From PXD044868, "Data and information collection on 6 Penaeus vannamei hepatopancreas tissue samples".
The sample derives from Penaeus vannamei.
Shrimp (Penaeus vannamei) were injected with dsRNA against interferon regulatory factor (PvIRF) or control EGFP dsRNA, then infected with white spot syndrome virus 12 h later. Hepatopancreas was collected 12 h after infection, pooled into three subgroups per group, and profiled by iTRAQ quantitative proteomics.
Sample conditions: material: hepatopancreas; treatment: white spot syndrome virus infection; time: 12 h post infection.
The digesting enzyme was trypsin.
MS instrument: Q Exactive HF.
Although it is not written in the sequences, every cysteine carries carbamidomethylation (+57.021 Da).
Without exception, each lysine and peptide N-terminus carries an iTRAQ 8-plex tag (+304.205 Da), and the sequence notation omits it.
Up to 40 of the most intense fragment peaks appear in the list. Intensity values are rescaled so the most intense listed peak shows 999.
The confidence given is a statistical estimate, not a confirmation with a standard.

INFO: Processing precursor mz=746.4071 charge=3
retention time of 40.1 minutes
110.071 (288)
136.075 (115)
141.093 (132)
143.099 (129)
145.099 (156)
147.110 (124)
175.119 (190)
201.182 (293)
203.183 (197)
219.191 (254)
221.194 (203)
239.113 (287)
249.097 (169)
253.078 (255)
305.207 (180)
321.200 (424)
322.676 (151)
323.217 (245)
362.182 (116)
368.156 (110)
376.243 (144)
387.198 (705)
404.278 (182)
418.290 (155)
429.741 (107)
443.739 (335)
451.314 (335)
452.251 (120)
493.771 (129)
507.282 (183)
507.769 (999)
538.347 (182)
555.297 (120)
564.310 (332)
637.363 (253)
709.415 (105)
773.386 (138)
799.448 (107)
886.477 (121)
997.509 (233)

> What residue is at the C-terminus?
K, lysine.

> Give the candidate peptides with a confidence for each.
AMHEIQLISDEQSK 0.99

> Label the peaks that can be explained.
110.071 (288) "imm H"
136.075 (115) "n/a"
141.093 (132) "n/a"
143.099 (129) "n/a"
145.099 (156) "n/a"
147.110 (124) "n/a"
175.119 (190) "n/a"
201.182 (293) "n/a"
203.183 (197) "n/a"
219.191 (254) "n/a"
221.194 (203) "n/a"
239.113 (287) "n/a"
249.097 (169) "n/a"
253.078 (255) "n/a"
305.207 (180) "n/a"
321.200 (424) "n/a"
322.676 (151) "b3++"
323.217 (245) "n/a"
362.182 (116) "n/a"
368.156 (110) "n/a"
376.243 (144) "b1"
387.198 (705) "b4++"
404.278 (182) "n/a"
418.290 (155) "n/a"
429.741 (107) "n/a"
443.739 (335) "b5++"
451.314 (335) "y1"
452.251 (120) "n/a"
493.771 (129) "n/a"
507.282 (183) "b2"
507.769 (999) "b6++"
538.347 (182) "y2"
555.297 (120) "b7-H2O++"
564.310 (332) "b7++"
637.363 (253) "n/a"
709.415 (105) "n/a"
773.386 (138) "b4"
799.448 (107) "n/a"
886.477 (121) "b5"
997.509 (233) "y6"